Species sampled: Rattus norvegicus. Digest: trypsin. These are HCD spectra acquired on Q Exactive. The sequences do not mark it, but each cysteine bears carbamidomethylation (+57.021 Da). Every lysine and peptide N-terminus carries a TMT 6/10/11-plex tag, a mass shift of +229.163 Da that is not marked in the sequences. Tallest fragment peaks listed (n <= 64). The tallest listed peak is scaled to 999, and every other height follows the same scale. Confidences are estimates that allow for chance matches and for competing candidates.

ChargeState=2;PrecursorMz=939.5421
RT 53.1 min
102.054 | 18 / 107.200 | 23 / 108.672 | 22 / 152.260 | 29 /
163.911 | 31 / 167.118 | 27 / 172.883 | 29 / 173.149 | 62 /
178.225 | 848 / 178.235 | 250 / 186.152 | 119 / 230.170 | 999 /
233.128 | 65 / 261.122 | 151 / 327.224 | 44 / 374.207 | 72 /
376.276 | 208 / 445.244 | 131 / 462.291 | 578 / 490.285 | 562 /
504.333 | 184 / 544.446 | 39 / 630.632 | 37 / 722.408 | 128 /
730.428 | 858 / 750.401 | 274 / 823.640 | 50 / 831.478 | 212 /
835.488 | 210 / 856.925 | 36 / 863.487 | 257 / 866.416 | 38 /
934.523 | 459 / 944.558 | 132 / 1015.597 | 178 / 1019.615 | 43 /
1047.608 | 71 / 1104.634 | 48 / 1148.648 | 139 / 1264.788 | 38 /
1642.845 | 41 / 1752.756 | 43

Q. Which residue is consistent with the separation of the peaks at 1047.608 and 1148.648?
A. The peaks are 101.040 apart, matching threonine (T) with residue mass 101.048.

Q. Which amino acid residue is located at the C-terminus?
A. Lysine (K).

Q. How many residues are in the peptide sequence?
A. 12 amino acid residues.

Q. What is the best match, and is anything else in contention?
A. PYPYLALTPEQK
Match probability: 0.99
Next best: none

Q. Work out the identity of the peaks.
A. y1+ (376.276), y2+ (504.333), y4+ (730.428), y5+ (831.478), y6+ (944.558), y7+ (1015.597), b1+ (327.224), b2+ (490.285), b4+ (750.401), b5+ (863.487), b6+ (934.523), b7+ (1047.608), b8+ (1148.648), a2+ (462.291), a4+ (722.408), a5+ (835.488), a7+ (1019.615), int(YP-CO) (233.128), int(YP) (261.122), int(PYL) (374.207), int(PYLA) (445.244), Imm-E (102.054), whole tag (230.170)

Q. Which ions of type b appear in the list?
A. b1, b2, b4, b5, b6, b7 and b8.

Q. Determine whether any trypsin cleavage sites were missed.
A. Zero.